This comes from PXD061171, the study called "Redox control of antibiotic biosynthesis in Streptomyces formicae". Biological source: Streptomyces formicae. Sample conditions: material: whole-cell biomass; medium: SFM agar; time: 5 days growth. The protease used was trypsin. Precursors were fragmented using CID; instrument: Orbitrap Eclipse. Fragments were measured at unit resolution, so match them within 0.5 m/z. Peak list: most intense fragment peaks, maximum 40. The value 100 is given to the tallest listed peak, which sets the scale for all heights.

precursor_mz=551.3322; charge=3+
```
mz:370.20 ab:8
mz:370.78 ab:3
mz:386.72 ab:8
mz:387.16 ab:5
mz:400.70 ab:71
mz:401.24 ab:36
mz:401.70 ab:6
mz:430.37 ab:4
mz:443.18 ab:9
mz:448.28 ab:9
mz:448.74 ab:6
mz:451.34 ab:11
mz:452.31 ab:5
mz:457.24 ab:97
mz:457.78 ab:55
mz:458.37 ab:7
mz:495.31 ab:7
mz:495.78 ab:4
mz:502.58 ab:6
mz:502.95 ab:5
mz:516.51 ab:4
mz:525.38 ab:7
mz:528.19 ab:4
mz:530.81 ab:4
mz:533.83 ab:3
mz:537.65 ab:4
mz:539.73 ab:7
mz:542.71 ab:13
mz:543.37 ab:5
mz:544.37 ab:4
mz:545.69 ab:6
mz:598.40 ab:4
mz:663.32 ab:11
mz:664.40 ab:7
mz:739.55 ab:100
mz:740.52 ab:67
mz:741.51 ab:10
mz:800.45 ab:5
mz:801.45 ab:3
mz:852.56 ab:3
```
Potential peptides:
- (tmtpro)-AATDHLPVLAALR 90%
Modified residues: a TMTpro tag on the N-terminus | Theoretical neutral mass: 1650.9742 Da | Share of listed intensity explained: 52%
Assignments:
```
mz:370.20 ab:8 (?)
mz:370.78 ab:3 (?)
mz:386.72 ab:8 (?)
mz:387.16 ab:5 (?)
mz:400.70 ab:71 (b5^2+)
mz:401.24 ab:36 (?)
mz:401.70 ab:6 (?)
mz:430.37 ab:4 (y4)
mz:443.18 ab:9 (?)
mz:448.28 ab:9 (b6-H2O^2+)
mz:448.74 ab:6 (?)
mz:451.34 ab:11 (?)
mz:452.31 ab:5 (?)
mz:457.24 ab:97 (b6^2+)
mz:457.78 ab:55 (?)
mz:458.37 ab:7 (?)
mz:495.31 ab:7 (y9^2+)
mz:495.78 ab:4 (?)
mz:502.58 ab:6 (?)
mz:502.95 ab:5 (?)
mz:516.51 ab:4 (?)
mz:525.38 ab:7 (y5-H2O)
mz:528.19 ab:4 (?)
mz:530.81 ab:4 (?)
mz:533.83 ab:3 (?)
mz:537.65 ab:4 (?)
mz:539.73 ab:7 (?)
mz:542.71 ab:13 (?)
mz:543.37 ab:5 (y5)
mz:544.37 ab:4 (?)
mz:545.69 ab:6 (?)
mz:598.40 ab:4 (?)
mz:663.32 ab:11 (b4)
mz:664.40 ab:7 (b4 isotope)
mz:739.55 ab:100 (y7 or b12^2+)
mz:740.52 ab:67 (?)
mz:741.51 ab:10 (?)
mz:800.45 ab:5 (b5)
mz:801.45 ab:3 (b5 isotope)
mz:852.56 ab:3 (y8)
```